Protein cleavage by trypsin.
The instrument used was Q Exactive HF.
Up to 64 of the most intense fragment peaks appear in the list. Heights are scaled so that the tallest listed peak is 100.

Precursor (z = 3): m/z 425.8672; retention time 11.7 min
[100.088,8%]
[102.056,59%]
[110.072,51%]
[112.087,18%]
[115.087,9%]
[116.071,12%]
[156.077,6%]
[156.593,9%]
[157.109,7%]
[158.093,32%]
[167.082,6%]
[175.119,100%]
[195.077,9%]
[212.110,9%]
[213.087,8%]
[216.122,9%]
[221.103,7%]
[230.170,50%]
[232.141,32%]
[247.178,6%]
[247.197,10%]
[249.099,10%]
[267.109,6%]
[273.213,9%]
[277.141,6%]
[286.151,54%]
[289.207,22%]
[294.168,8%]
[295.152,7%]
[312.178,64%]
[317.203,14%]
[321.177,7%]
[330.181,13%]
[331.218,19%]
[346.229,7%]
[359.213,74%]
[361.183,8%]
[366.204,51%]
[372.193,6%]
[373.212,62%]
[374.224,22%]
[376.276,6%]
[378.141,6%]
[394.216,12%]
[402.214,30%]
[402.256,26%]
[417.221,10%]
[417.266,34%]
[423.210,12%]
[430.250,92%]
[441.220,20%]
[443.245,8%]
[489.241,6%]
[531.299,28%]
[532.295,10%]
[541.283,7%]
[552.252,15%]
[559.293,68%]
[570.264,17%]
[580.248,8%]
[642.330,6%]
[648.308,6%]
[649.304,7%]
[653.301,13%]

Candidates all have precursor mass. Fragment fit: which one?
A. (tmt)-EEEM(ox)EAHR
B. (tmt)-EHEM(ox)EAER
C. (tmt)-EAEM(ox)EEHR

(tmt)-EAEM(ox)EEHR, choice C. b and y ions matched to peaks: 4 for A, 2 for B and 8 for C.

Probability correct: 0.99
Fragment annotation: 175.119 (y1), 430.250 (b2), 359.213 (b1), 559.293 (b3), 312.178 (y2), 102.056 (Imm-E), 110.072 (Imm-H), 230.170 (intact tag), 158.093 (y1-NH3), 531.299 (a3), 402.256 (a2), 441.220 (y3), 331.218 (a1), 112.087 (Imm-R-NH3), 570.264 (y4), 552.252 (y4-H2O), 653.301 (y5-CH4SO), 423.210 (y3-H2O), 249.099 (internal EH-H2O), 212.110 (y3-H2O(2+)), 156.593 (y2(2+)), 294.168 (y2-H2O), 541.283 (b3-H2O), 295.152 (y2-NH3), 157.109 (y1-H2O), 642.330 (b4-CH4SO), 267.109 (internal EH)